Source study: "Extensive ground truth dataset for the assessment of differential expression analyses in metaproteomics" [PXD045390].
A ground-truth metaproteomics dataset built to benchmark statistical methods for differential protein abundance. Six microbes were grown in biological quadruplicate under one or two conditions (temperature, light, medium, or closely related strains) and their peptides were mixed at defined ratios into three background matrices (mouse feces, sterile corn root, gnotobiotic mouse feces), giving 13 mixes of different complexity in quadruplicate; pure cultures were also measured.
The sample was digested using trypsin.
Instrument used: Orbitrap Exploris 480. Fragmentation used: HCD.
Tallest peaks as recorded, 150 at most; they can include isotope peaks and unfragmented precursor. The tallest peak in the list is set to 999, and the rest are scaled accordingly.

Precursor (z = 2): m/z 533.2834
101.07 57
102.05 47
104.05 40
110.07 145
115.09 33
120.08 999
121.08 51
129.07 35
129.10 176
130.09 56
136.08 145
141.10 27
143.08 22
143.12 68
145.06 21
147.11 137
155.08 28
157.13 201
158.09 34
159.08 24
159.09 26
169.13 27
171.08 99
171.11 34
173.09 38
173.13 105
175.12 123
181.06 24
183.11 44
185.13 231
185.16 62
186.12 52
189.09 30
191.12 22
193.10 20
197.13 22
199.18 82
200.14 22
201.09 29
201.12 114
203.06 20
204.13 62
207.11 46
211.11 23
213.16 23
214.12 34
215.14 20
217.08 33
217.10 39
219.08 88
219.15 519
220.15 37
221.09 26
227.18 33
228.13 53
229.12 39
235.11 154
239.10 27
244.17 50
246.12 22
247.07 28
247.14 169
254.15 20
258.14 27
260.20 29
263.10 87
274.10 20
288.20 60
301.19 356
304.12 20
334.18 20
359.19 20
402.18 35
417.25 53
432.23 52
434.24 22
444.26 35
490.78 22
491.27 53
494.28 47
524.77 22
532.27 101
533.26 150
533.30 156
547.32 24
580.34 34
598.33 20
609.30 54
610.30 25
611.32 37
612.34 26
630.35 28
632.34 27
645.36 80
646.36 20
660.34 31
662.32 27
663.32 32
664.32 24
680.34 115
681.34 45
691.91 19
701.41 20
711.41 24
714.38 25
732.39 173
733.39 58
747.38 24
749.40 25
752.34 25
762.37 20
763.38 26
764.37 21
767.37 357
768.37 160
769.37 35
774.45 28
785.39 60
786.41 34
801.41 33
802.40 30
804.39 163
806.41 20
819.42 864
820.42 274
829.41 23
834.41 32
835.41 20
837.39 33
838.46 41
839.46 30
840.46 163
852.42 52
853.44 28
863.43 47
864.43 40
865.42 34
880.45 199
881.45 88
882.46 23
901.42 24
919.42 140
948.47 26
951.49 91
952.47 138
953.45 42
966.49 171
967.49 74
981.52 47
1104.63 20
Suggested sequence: VFSSIDELR
Confidence: 0.99
Other candidates: nothing close
Calculated mass: 1064.5502 Da; Residues the ladder does not order: I5-E7
Peak identities:
m/z 102.05: E immonium
m/z 120.08: F immonium
m/z 121.08: F immonium isotope
m/z 158.09: y1-NH3+
m/z 175.12: y1+
m/z 219.15: a2+
m/z 220.15: a2+ isotope
m/z 247.14: b2+
m/z 288.20: y2+
m/z 334.18: b3+
m/z 524.77: precursor-NH3++
m/z 645.36: y5+
m/z 646.36: y5+ isotope
m/z 714.38: y6-H2O+
m/z 732.39: y6+
m/z 733.39: y6+ isotope
m/z 801.41: y7-H2O+
m/z 819.42: y7+
m/z 820.42: y7+ isotope
m/z 948.47: y8-H2O+
m/z 966.49: y8+
m/z 967.49: y8+ isotope
Probably co-isolated: FDGSDLMPGK, 2+, precursor 533.75. Ions: y1+ 147.11, y2+ 204.13, b2+ 263.10, y3+ 301.19, y4+ 432.23, y6+ 660.34, y7+ 747.38, y8+ 804.39, y9+ 919.42